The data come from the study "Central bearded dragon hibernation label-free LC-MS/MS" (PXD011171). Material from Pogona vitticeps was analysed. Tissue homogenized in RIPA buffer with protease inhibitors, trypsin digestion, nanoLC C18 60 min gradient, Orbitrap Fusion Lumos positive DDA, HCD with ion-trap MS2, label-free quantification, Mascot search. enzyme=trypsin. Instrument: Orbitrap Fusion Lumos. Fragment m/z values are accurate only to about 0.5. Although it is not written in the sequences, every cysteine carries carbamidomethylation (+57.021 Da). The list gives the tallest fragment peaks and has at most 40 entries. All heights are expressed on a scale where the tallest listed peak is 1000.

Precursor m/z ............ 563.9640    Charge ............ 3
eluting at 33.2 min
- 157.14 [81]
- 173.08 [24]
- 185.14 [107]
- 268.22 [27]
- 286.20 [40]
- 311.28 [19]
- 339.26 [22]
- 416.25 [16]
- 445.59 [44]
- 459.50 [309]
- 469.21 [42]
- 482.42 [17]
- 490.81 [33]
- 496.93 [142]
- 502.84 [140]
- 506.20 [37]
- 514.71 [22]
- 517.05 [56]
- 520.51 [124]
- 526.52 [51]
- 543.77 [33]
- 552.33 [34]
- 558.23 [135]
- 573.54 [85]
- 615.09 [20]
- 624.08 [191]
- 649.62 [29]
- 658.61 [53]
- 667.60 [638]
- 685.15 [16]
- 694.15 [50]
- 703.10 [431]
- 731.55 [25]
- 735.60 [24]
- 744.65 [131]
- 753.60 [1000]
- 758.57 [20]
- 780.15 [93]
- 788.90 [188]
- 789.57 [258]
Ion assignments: 157.14 -> a2 or y1-H2O | 185.14 -> b2 | 268.22 -> b3-H2O | 286.20 -> b3 | 416.25 -> y4 | 459.50 -> y8++ | 496.93 -> y14-H2O+++ or y14-NH3+++ | 502.84 -> y14+++ | 517.05 -> y9++ | 526.52 -> y15+++ | 558.23 -> precursor-H2O+++ | 573.54 -> y10++ | 624.08 -> y11++ | 667.60 -> y12++ | 703.10 -> y13++ | 744.65 -> y14-H2O++ | 753.60 -> y14++ | 780.15 -> y15-H2O++ or y7 | 788.90 -> y15++
Candidate: LATASTIDHARHGSPR, probability 99%
Chemical formula: C70H116N26O23
Theoretical neutral mass: 1688.8707 Da
Share of listed intensity explained: 80%
Cleavages seen: 9 of 15
Measured neutral mass: 1688.870 Da
Order not fixed by the main ion series: H9-H12, G13-R16